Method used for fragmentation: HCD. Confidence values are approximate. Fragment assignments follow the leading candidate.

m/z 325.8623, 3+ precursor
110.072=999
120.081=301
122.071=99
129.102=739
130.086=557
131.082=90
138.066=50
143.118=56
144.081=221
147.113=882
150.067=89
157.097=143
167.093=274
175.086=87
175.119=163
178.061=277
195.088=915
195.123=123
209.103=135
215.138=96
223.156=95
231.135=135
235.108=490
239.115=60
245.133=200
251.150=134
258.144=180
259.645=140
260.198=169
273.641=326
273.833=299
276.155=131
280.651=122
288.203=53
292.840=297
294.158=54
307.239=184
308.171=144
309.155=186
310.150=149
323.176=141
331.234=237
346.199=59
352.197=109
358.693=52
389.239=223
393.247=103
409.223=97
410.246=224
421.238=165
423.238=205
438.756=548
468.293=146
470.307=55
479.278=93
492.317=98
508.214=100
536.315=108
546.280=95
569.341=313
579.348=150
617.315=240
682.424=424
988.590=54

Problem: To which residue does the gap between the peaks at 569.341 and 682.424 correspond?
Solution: A difference of 113.083 is observed; it matches leucine or isoleucine (L/I), residue mass 113.084.

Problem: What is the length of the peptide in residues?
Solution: It has 9 residues.

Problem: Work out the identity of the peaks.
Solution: {"y1": 147.113, "y2": 260.198, "y3": 331.234, "y4": 468.293, "y5": 569.341, "y6": 682.424, "y7^2": 410.246, "y7^3": 273.833, "y8^2": 438.756, "y8^3": 292.840, "b2": 157.097, "b3": 294.158, "b6^2": 323.176, "b7^2": 358.693, "y1-NH3": 130.086, "a2": 129.102, "int GH-CO": 167.093, "int GH": 195.088, "int HA": 209.103, "int LT": 215.138, "int HL-CO": 223.156, "int TH": 239.115, "int HL": 251.150, "int GHL": 308.171, "int THA": 310.150, "int HLT": 352.197, "int GHLT": 409.223, "int LTHA": 423.238, "H immonium": 110.072}

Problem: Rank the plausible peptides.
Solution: VGHLTHALK
Posterior probability: 99%